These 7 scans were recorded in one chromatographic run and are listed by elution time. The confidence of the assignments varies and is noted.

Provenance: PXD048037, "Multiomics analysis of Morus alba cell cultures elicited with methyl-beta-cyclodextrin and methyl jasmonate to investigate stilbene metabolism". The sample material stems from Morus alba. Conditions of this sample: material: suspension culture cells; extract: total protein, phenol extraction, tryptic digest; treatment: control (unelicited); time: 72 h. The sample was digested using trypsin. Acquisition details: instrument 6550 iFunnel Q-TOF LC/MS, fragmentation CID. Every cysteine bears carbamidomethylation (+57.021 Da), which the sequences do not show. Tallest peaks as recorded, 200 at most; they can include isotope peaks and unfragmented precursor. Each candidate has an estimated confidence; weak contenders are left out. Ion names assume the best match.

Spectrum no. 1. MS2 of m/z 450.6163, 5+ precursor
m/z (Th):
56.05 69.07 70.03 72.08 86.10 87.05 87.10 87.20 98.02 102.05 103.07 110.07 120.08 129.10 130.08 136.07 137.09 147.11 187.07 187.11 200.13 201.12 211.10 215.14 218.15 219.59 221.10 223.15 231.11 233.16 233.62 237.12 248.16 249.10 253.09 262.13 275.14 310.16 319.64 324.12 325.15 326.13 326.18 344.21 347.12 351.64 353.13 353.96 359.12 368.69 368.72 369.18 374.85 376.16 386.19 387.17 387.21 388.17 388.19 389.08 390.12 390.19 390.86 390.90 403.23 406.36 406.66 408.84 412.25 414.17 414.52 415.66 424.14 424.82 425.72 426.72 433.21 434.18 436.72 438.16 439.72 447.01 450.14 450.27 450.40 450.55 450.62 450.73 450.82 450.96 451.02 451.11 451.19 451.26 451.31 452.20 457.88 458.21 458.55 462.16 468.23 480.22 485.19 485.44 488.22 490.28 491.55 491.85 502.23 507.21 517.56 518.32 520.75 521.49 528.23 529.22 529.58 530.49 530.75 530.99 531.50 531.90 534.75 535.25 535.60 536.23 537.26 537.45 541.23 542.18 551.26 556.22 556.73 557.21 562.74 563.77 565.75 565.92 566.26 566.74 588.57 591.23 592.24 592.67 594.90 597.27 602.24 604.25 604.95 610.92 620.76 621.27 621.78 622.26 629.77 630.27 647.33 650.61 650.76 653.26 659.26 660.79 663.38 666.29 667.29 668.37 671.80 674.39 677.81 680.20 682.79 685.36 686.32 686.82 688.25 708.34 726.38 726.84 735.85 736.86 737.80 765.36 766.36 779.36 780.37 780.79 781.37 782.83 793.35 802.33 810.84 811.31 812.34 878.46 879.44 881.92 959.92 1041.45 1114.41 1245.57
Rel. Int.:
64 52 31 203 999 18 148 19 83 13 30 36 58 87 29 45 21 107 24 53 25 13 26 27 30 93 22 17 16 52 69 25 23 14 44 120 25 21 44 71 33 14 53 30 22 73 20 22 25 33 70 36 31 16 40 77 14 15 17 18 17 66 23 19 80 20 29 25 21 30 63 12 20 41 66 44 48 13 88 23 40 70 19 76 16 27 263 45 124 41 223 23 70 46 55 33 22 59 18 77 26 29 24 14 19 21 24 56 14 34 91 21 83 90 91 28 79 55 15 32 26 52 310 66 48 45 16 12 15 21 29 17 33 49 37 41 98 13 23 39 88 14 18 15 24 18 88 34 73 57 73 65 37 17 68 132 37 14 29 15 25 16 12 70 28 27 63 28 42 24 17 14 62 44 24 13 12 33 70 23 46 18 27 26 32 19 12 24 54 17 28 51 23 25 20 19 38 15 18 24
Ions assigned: -
Suggested sequence: no confident match

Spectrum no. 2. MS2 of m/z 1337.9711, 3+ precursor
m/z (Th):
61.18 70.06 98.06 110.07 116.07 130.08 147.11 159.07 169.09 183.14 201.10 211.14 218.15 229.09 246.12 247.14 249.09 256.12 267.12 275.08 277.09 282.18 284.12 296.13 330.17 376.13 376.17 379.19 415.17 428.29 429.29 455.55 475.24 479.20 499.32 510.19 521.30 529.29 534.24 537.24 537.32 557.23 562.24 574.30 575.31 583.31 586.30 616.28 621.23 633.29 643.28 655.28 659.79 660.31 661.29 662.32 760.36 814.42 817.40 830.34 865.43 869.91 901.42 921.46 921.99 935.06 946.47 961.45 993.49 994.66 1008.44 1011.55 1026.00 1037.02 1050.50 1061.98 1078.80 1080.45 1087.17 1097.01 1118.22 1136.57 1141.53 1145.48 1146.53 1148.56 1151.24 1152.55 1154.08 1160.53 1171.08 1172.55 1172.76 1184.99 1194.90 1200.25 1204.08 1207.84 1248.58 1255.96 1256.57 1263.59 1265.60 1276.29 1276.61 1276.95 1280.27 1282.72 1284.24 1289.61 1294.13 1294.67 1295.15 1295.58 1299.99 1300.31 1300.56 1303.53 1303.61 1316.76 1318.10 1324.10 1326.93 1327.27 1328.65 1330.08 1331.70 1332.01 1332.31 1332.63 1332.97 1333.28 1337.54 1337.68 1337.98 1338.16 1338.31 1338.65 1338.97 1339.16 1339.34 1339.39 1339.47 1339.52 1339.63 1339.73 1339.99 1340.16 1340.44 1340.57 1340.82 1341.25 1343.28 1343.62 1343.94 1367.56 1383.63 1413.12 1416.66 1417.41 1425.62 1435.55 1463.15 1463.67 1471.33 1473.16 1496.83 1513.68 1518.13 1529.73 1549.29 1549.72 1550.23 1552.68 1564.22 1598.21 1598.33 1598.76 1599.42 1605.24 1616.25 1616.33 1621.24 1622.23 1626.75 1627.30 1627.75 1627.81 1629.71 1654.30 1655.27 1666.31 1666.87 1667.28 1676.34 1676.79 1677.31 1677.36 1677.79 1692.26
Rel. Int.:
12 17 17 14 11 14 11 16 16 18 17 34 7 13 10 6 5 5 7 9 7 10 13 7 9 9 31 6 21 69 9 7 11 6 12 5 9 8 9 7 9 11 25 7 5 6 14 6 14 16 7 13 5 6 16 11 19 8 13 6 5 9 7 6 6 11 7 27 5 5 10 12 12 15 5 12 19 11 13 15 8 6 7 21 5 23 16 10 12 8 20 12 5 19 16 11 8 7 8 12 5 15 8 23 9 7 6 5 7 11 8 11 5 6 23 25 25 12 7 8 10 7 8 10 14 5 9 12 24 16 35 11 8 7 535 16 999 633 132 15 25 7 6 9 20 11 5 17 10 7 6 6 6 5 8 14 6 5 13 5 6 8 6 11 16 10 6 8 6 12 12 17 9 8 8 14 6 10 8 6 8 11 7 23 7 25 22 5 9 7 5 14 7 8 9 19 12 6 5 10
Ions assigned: precursor(3+)+i (1338.31), precursor(3+)+2i (1338.65), precursor(3+) (1337.98), precursor(3+)+3i (1338.97), y4 (428.29), b5 (562.24), precursor-17(3+) (1332.31), y21(2+) (1148.56), b4 (415.17), b7 (760.36), Imm-P (70.06), b6 (661.29), b19(2+) (1097.01), Imm-H (110.07), y1-17 (130.08), b8 (817.40), b3 (284.12), y5 (499.32), b30-17(2+) (1692.26), int. LAP (282.18), a5 (534.24), y4+i (429.29), y11 (1248.58), y22-17(2+) (1204.08), y30-18(2+) (1667.28), y23(2+) (1294.13), b11-18 (1141.53), b6-18 (643.28), y29(2+) (1626.75), y2 (218.15), b23(2+) (1303.61), b13 (1425.62), int. NEHE (510.19)
Suggested sequence: DAPMFVVGVNEHEYKPELDIVSNASCTTNCLAPLAK + a sodium ion in place of a proton (+21.982 Da) (site open)
Probability: 0.40

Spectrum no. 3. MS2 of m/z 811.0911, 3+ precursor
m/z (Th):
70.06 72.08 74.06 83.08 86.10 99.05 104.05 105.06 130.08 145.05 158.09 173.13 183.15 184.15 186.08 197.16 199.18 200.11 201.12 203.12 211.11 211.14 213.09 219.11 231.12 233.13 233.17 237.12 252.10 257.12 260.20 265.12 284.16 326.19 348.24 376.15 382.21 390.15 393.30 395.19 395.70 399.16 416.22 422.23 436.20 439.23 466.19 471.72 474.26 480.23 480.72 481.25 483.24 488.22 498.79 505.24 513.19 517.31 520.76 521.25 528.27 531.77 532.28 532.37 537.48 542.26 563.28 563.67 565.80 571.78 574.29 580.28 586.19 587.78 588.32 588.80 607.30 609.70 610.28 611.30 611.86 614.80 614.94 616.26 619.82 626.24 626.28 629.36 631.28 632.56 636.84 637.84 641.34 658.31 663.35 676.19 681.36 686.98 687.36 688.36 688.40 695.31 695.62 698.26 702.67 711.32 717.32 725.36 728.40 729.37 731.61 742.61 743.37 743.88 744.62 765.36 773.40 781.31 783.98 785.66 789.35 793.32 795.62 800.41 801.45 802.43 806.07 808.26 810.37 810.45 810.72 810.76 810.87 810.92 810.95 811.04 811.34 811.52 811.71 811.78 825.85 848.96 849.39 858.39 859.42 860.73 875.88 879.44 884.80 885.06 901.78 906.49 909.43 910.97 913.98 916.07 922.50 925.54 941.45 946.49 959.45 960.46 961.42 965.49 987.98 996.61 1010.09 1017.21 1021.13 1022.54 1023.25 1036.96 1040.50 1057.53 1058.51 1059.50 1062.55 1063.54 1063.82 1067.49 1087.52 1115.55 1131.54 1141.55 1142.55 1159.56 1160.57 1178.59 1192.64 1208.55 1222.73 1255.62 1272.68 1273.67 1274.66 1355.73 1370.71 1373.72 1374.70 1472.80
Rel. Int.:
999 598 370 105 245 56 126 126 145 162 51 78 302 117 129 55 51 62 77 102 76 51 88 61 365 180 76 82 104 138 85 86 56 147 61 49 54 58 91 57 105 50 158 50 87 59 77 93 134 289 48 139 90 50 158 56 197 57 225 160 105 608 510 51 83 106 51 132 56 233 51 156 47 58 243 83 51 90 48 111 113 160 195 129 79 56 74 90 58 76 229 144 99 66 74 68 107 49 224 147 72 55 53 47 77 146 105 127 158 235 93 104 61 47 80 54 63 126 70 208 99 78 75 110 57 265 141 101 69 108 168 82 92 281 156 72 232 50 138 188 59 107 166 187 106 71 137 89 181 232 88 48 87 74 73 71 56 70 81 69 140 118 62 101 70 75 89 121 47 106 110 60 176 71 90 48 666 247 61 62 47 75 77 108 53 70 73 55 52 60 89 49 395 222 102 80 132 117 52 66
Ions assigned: Imm-P (70.06), y9 (1062.55), y9(2+) (531.77), Imm-V (72.08), y9(2+)+i (532.28), y11 (1272.68), y1(2+) (74.06), b2 (231.12), int. PI-28 (183.15), y7 (802.43), Imm-L/I (86.10), y10(2+) (588.32), b7 (729.37), y11(2+) (636.84), y12(2+) (687.36), b8 (858.39), b10-18 (1040.50), y13-17(2+) (728.40), b9 (959.45), int. GAQ (257.12), b6 (616.26), Imm-M (104.05), b9+i (960.46), y12 (1373.72), b11-18 (1141.55), a2 (203.12), y8 (965.49), b10 (1058.51), y8(2+) (483.24), y2 (260.20), b9-18 (941.45), y12-18 (1355.73), b11+i (1160.57), b11 (1159.56), y13 (1472.80), b11-18+i (1142.55), int. PI (211.14), b5 (488.22), int. PYD (376.15), b10+i (1059.50)
Suggested sequence: MVEGAQLETVTPIPYDVVNDLK
Probability: 0.99

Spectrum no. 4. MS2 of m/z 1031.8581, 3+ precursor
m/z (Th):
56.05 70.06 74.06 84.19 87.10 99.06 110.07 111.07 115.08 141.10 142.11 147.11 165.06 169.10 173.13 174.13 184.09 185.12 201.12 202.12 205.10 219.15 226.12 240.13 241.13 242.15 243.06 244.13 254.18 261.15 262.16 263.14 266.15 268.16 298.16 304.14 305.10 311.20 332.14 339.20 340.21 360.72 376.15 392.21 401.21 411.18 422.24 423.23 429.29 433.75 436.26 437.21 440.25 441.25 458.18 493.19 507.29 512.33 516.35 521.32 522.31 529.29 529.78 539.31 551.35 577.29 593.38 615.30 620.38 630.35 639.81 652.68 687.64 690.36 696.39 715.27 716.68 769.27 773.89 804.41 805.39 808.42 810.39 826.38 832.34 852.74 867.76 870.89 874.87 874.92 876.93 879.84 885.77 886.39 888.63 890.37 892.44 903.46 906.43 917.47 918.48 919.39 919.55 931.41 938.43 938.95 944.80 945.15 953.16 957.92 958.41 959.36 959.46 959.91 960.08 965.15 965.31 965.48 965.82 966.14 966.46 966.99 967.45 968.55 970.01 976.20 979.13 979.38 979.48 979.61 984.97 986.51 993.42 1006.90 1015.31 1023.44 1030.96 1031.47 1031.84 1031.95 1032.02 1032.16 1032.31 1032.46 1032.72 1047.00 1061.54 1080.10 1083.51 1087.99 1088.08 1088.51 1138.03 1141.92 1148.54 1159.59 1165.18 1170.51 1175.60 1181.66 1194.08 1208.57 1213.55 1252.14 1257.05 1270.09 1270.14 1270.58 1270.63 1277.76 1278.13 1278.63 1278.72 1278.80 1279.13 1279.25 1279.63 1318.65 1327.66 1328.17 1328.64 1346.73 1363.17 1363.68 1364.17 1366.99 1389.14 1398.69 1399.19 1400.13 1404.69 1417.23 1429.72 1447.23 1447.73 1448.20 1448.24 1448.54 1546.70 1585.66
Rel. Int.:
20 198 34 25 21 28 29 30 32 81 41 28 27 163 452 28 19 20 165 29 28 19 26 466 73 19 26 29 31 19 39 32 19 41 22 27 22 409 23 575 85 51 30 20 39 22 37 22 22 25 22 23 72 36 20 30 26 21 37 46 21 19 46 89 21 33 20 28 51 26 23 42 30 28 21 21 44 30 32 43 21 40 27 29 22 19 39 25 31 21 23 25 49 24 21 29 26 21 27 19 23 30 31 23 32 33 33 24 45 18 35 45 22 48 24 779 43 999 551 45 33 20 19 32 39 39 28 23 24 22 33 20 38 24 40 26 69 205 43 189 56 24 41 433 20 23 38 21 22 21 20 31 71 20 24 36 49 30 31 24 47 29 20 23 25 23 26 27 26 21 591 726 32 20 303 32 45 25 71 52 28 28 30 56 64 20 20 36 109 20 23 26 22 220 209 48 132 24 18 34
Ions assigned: y28(3+)+i (965.48), y28(3+) (965.15), y24(2+)+i (1278.63), y24(2+) (1278.13), int. VPAA (339.20), y28(3+)+2i (965.82), int. PAA (240.13), a2 (173.13), y24(2+)+2i (1279.13), y28(2+) (1447.23), y28(2+)+i (1447.73), Imm-P (70.06), b2 (201.12), y28(2+)+2i (1448.24), y27(2+)+i (1399.19), b6 (539.31), int. VPAA+i (340.21), int. PAA+i (241.13), b5 (440.25), y25(2+) (1327.66), y26(2+)+2i (1364.17), y26(2+)+i (1363.68), y25(2+)+i (1328.17), y22(2+) (1194.08), b6-18 (521.32), y24(2+)+3i (1279.63), y7 (804.41), int. VPA (268.16), b5-18 (422.24), b5+i (441.25), y27(2+) (1398.69), y18(2+)+i (958.41), y5 (577.29), b10 (919.55), y26(2+) (1363.17), b2+i (202.12), y2-17 (244.13), y6 (690.36), y1 (147.11), int. PAAVPA (507.29), y25-18(2+) (1318.65), int. PAAVP (436.26), y20(2+) (1087.99), y2 (261.15), int. AAV (242.15), y8 (917.47), y18(2+) (957.92)
Suggested sequence: TVPAAVPAIVFLSGGQSEEEATLNLNAMNK and a sodium ion in place of a proton (+21.982 Da), position not fixed by the fragments
Probability: 0.35

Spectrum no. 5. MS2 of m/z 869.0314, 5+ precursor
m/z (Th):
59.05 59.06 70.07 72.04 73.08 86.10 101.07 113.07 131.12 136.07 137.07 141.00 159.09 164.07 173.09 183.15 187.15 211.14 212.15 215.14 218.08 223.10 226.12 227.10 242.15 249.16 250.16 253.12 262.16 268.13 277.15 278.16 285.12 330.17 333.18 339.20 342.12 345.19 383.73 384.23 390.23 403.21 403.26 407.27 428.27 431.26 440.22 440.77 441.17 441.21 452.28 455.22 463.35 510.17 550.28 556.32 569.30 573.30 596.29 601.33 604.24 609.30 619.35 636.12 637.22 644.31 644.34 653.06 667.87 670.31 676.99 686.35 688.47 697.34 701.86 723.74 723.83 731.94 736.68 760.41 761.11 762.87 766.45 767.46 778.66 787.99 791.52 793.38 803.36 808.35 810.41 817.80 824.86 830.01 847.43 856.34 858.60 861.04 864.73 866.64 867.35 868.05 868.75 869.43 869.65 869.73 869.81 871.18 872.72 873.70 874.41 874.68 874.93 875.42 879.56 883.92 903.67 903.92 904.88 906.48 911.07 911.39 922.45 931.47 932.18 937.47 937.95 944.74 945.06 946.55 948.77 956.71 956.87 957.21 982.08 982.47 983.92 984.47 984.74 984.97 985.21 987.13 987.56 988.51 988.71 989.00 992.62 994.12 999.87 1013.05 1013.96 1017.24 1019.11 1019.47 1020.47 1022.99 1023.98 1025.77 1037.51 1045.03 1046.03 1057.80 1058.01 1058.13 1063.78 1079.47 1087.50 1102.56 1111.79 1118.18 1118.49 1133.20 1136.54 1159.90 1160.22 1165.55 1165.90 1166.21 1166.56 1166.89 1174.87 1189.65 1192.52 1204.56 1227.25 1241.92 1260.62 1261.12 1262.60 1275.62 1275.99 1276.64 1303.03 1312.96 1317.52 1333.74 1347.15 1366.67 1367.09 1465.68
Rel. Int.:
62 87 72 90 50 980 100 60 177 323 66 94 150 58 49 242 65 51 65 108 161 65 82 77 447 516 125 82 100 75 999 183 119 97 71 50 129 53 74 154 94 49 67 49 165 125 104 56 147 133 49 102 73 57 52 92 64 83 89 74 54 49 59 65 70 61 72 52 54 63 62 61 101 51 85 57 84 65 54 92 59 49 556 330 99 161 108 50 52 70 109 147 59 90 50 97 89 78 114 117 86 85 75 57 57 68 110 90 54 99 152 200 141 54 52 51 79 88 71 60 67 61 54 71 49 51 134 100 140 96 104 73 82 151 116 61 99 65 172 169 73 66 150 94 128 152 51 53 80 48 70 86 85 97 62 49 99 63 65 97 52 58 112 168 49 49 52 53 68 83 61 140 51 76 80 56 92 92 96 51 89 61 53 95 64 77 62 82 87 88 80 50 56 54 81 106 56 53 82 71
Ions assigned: b2 (277.15), Imm-L/I (86.10), y7 (766.45), a2 (249.16), Imm-Y (136.07), y4 (428.27), b15-17(2+) (874.41), Imm-W (159.09), y29(3+) (1133.20), a2+i (250.16), y12 (1333.74), Imm-Q (101.07), y18(2+) (1045.03), b3 (390.23), y5 (556.32), y13(2+) (760.41), y7(2+) (383.73), b5-18 (601.33), Imm-P (70.07), b17(2+) (1013.96), b5 (619.35), y30(3+) (1165.55), y9 (992.62), int. PLQ (339.20)
Suggested sequence: LYIQTLDPADEDKFDFDILDTTTIWPEDLIPLQPVGR with a calcium ion in place of two protons (+37.947 Da); the site is not settled
Probability: 0.40

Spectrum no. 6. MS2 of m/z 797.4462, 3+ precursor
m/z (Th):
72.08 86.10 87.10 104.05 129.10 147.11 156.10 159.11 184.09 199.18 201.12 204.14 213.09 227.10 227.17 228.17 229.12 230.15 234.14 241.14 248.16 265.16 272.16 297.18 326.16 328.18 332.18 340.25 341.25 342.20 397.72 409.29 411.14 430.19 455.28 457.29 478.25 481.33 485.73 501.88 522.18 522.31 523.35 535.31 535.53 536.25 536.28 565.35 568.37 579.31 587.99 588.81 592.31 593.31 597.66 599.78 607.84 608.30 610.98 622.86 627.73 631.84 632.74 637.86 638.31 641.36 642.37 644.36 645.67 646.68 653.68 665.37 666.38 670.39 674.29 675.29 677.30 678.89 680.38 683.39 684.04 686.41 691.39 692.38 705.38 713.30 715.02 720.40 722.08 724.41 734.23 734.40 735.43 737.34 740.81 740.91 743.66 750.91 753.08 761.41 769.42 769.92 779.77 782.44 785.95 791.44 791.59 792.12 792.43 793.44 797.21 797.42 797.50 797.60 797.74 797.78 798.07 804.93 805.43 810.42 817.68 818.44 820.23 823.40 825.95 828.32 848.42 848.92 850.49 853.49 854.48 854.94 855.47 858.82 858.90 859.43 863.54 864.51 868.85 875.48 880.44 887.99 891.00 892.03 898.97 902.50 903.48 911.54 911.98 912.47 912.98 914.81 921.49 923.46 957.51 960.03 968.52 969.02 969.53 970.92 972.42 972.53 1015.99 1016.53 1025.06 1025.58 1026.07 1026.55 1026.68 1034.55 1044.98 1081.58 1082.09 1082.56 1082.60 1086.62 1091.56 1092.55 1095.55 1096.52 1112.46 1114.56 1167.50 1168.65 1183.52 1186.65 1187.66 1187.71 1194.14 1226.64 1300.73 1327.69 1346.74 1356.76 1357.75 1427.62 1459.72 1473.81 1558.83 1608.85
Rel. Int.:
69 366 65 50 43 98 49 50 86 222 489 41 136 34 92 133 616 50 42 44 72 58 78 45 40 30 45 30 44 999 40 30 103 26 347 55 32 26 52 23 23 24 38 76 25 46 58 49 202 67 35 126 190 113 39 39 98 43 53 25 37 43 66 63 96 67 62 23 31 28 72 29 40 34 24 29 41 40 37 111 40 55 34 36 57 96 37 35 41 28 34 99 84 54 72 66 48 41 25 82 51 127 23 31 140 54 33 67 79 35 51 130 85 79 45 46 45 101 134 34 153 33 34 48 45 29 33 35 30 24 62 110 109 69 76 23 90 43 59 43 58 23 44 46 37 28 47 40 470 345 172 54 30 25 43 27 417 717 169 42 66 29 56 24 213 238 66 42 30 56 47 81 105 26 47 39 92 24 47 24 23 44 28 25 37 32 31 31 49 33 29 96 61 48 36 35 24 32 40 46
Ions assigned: -
Suggested sequence: unidentified

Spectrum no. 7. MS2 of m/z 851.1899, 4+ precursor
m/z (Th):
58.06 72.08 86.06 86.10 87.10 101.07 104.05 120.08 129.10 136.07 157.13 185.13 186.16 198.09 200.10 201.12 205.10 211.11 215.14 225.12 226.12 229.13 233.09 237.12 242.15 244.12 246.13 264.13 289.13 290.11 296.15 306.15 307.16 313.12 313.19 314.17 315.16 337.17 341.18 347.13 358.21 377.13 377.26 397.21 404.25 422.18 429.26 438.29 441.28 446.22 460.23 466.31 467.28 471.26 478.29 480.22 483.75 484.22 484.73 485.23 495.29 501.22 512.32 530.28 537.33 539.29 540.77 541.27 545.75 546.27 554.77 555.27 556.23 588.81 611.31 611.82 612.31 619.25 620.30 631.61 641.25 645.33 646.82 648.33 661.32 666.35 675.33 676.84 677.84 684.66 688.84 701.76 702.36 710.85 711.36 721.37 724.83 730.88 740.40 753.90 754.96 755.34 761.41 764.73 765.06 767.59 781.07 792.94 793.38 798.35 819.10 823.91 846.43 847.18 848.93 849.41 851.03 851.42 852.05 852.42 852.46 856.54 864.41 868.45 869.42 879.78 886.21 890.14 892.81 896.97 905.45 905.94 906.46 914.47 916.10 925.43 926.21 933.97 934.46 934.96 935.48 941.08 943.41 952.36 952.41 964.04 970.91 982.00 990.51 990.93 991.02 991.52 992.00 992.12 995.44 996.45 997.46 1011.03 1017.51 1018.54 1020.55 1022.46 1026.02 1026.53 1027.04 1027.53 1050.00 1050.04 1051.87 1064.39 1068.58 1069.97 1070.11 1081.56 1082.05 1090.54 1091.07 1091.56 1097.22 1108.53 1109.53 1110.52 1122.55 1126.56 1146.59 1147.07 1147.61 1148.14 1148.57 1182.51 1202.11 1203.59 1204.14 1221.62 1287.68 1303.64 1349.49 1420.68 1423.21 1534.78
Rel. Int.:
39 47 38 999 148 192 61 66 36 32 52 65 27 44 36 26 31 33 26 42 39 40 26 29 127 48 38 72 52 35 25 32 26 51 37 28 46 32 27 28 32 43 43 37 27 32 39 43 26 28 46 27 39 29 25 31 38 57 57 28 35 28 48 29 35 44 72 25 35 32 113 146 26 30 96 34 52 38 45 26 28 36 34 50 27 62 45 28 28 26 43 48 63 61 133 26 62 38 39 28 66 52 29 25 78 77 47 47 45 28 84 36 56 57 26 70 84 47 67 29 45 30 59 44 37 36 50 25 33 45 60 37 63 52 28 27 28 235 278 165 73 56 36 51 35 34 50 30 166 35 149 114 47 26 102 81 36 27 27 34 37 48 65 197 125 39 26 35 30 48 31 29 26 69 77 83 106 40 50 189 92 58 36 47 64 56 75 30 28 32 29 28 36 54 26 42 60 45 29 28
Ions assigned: Imm-L/I (86.10), y16(2+)+i (934.46), y16(2+) (933.97), Imm-Q (101.07), b10 (1108.53), y17(2+) (990.51), y16(2+)+2i (934.96), y17(2+)+i (991.02), Imm-L/I+i (87.10), b10(2+)+i (555.27), b13(2+)+i (711.36), int. IQ (242.15), y17(2+)+2i (991.52), b10(2+) (554.77), b9 (995.44), b11(2+) (611.31), b10+i (1109.53), b10-18 (1090.54), b9+i (996.45), y19-17(2+) (1081.56), Imm-F (120.08), y18(2+) (1026.02), int. AI (185.13), y20(2+) (1146.59), b13-17(2+) (702.36), b12-18(2+) (666.35), Imm-M (104.05), b13(2+) (710.85), y15(2+) (905.45), b8 (864.41), precursor-17(4+) (846.43), b11 (1221.62), y2-17 (289.13), y6 (755.34), int. AI-28 (157.13), b6 (648.33), Imm-V (72.08), int. ADK (315.16), b12(2+) (675.33), b13 (1420.68), y7 (868.45), y15(2+)+i (905.94), int. IQA (313.19), y23(3+) (879.78), b9+2i (997.46), b10-18(2+) (545.75), b11(2+)+i (611.82), y2 (306.15), Imm-Y (136.07), y17-17(2+) (982.00), b22(2+) (1202.11), b11-18 (1203.59), y18-17(2+) (1017.51), y16-17(2+) (925.43), y20(3+) (764.73)
Suggested sequence: FSADKVDTMIIQAIGLLDDLDKELNTYAMR as its M+2 isotope
Probability: 0.90